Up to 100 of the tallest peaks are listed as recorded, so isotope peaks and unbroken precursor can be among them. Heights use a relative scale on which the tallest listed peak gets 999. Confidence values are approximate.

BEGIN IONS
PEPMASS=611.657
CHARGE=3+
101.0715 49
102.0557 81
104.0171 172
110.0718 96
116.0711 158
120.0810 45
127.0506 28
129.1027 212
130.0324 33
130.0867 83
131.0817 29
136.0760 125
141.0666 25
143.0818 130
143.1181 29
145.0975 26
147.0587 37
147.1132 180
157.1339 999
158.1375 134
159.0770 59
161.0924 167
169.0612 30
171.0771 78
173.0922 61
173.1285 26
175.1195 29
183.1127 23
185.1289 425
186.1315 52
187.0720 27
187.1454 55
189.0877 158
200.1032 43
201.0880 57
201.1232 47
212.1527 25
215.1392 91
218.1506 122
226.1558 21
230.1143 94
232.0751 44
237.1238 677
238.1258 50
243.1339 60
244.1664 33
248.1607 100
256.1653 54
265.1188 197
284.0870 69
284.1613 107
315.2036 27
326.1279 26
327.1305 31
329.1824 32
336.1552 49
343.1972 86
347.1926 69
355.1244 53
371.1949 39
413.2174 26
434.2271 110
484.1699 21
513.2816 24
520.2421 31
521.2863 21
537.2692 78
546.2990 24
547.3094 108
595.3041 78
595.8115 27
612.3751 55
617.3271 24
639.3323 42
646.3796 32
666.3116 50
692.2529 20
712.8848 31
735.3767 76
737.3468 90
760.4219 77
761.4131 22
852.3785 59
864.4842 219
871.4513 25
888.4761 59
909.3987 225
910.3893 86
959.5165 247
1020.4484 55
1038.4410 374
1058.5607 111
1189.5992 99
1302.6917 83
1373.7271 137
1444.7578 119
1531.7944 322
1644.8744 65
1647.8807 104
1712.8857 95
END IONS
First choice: STLSAAIMGHPKYEVTK
Reliability: secure, 99%
Runners-up: none
Molecular formula: C81H133N21O25S
Theoretical neutral mass: 1831.9502 Da
Bond coverage: 11 of 16
From protein: Vegetative protein 296 (sufC, P80866)
Location: 45-61
Precursor neutral mass: 1831.949 Da
Residues whose order the peaks leave open: S1-T2, G9-H10, P11-K12, Y13-V15
Assigned peaks: 147.1132 -> y_1, 248.1607 -> y_2, 639.3323 -> y_5, 864.4842 -> y_7, 1058.5607 -> y_9, 1189.5992 -> y_10, 595.3041 -> y_10++, 1302.6917 -> y_11, 1373.7271 -> y_12, 1444.7578 -> y_13, 1531.7944 -> y_14, 1644.8744 -> y_15, 189.0877 -> b_2, 129.1027 -> y_1-H2O, 130.0867 -> y_1-NH3, 116.0711 -> y_2-NH3++, 171.0771 -> b_2-H2O, 284.1613 -> b_3-H2O, 371.1949 -> b_4-H2O, 161.0924 -> a_2, 230.1143 -> internal-SAA, 256.1653 -> internal-AAI, 326.1279 -> internal-MGH, 343.1972 -> internal-LSAA, 617.3271 -> internal-PKYEV, 102.0557 -> imm. E, 110.0718 -> imm. H, 136.0760 -> imm. Y, 595.8115 -> y_10++ isotope

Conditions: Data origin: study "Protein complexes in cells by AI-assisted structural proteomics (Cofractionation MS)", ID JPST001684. The sample was sourced from Bacillus subtilis subsp. subtilis str. 168. Recorded for this sample: strain: 168. Digestion: trypsin. Instrument | Q Exactive.